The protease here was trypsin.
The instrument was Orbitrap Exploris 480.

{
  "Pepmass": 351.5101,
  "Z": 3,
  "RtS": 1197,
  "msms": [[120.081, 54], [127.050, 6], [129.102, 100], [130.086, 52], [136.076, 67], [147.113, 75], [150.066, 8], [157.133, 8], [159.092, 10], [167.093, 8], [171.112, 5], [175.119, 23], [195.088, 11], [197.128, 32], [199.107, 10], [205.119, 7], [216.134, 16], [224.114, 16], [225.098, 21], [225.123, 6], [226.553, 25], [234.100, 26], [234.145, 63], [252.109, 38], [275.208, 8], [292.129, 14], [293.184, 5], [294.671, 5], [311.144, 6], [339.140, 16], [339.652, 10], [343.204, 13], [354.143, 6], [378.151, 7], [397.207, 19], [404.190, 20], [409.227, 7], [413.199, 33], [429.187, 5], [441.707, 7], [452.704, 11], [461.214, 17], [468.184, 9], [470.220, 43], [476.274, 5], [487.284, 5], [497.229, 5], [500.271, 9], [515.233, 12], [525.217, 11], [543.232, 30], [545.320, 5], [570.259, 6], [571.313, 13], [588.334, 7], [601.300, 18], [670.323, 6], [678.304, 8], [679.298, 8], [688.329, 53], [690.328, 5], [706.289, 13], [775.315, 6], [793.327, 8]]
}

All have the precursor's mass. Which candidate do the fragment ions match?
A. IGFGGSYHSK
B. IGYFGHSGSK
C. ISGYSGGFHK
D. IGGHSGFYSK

Selected: D, IGGHSGFYSK. Matching the b and y ions to the spectrum gives 5 for A, 5 for B, 2 for C and 10 for D.

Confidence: near certain, 99%
Annotation:
129.102: y1-H2O
147.113: y1
136.076: immonium Y
234.145: y2
120.081: immonium F
688.329: y6
130.086: y1-NH3
470.220: y9^2
252.109: internal-GGH
413.199: y7^2
225.098: internal-HS
404.190: y7-H2O^2
397.207: y3
601.300: y5
461.214: y9-H2O^2
216.134: y2-H2O
339.140: internal-GGHS
292.129: internal-SGF
195.088: internal-GH
199.107: y3^2
167.093: internal-GH-CO
441.707: y8^2
670.323: y6-H2O
171.112: b2
429.187: internal-HSGF